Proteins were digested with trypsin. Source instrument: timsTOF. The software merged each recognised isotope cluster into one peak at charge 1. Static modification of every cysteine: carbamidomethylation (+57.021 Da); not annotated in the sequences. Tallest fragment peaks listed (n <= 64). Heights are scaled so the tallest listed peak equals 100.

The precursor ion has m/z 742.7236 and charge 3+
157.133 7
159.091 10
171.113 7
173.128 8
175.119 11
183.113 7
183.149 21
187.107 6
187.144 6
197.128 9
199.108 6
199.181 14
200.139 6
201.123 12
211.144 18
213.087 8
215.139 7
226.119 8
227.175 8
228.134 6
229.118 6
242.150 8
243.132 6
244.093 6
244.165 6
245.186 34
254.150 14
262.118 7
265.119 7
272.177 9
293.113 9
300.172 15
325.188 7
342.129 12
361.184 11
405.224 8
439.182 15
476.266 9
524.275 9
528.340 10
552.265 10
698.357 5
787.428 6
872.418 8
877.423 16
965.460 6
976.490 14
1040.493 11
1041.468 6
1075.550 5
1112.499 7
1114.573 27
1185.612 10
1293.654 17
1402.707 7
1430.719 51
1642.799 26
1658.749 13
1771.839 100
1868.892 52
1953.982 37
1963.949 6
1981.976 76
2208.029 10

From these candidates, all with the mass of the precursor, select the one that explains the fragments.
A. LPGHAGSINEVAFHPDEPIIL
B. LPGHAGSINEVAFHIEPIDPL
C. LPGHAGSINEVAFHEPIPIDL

(A)
Counting the matched b and y ions gives 12 for A, 7 for B and 7 for C.

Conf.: very high
Peak labels: int VA (171.113); int SI-28 (173.128); int SI-18 (183.113); a2 (183.149); int IN-28 (200.139); int SI (201.123); b2 (211.144); int PD (213.087); y2-18 (227.175); int IN (228.134); int EV (229.118); int NE (244.093); y2 (245.186); int PDE (342.129); b4 (405.224); int PDEP (439.182); b5 (476.266); int PDEPI (552.265); b17-18^2 (877.423); b10 (976.490); b11 (1075.550); b13 (1293.654); b14 (1430.719); b16 (1642.799); b17 (1771.839); b18 (1868.892); a19 (1953.982); b19-18 (1963.949); b19 (1981.976)